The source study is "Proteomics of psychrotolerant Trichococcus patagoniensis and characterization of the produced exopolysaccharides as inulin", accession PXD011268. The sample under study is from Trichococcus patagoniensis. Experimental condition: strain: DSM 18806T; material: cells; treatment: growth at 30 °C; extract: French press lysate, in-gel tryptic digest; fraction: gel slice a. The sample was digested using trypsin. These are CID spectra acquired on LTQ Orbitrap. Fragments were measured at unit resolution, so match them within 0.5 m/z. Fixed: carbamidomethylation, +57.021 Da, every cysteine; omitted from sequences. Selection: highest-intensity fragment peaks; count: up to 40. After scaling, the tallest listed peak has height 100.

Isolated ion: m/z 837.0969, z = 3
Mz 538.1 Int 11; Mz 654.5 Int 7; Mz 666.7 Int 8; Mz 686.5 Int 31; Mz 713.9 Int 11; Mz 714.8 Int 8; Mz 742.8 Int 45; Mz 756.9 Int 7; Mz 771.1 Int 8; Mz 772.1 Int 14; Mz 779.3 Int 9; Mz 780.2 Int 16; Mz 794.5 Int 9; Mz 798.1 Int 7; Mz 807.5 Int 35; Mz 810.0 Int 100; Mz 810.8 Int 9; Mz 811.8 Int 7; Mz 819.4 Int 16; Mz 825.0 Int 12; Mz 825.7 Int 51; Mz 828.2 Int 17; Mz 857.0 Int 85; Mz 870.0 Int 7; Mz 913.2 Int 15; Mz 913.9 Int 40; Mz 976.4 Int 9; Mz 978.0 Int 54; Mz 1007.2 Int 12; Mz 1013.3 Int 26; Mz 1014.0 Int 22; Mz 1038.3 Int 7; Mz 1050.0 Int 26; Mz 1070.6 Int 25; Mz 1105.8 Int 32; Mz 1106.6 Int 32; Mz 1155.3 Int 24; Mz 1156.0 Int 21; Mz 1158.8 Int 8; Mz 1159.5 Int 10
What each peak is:
686.5,y11^2+
742.8,y12^2+
771.1,y20^3+
779.3,b8-H2O or b21^3+
794.5,y21^3+
807.5,y13^2+
810.0,b15^2+
857.0,y14^2+
913.9,y15^2+
978.0,y16^2+
1013.3,y17^2+
1038.3,y8
1050.0,b19^2+
1070.6,y18^2+
1105.8,y19^2+
1156.0,y20^2+
Peptide candidates:
#1 QAVANAEIVELPHVM[+15.9949]VHDEVHR [confident]
Modifications: oxidation on M15
Formula: C108H173N33O34S
Monoisotopic mass: 2508.2543 Da
Share of listed intensity explained: 62%
Measured neutral mass: 2508.269 Da
Residues whose order the peaks leave open: P12-V14, V16-E19, V20-R22